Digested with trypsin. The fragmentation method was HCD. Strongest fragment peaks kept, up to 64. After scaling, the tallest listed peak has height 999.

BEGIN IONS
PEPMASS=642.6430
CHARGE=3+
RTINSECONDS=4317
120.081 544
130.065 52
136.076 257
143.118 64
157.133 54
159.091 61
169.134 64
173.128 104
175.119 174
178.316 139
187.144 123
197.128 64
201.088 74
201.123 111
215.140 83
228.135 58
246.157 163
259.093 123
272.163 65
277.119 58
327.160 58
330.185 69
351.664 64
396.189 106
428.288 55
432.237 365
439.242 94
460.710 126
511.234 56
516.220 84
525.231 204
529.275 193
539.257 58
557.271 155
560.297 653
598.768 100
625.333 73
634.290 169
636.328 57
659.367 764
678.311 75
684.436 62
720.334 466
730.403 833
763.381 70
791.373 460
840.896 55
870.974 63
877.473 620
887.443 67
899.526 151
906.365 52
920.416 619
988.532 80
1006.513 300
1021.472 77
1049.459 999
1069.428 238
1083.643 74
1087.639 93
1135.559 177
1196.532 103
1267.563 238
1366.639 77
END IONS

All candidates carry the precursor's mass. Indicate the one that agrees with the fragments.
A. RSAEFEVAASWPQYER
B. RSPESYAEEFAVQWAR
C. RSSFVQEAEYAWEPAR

The answer is B, RSPESYAEEFAVQWAR. The number of matched b and y ions is 2 for A, 25 for B and 5 for C.

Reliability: 99%
Ion assignments: [(175.12, "y1"), (246.16, "y2"), (432.24, "y3"), (560.30, "y4"), (659.37, "y5"), (330.19, "y5(2+)"), (730.40, "y6"), (877.47, "y7"), (439.24, "y7(2+)"), (1006.51, "y8"), (1135.56, "y9"), (557.27, "b5"), (720.33, "b6"), (791.37, "b7"), (396.19, "b7(2+)"), (920.42, "b8"), (460.71, "b8(2+)"), (1049.46, "b9"), (525.23, "b9(2+)"), (1196.53, "b10"), (598.77, "b10(2+)"), (1267.56, "b11"), (634.29, "b11(2+)"), (1366.64, "b12"), (840.90, "b14(2+)"), (539.26, "b5-H2O"), (351.66, "b6-H2O(2+)"), (516.22, "b9-H2O(2+)"), (529.28, "a5"), (763.38, "a7"), (201.09, "AE internal"), (228.14, "VQ internal"), (259.09, "EE internal"), (277.12, "EF internal"), (120.08, "imm F"), (136.08, "imm Y"), (159.09, "imm W")]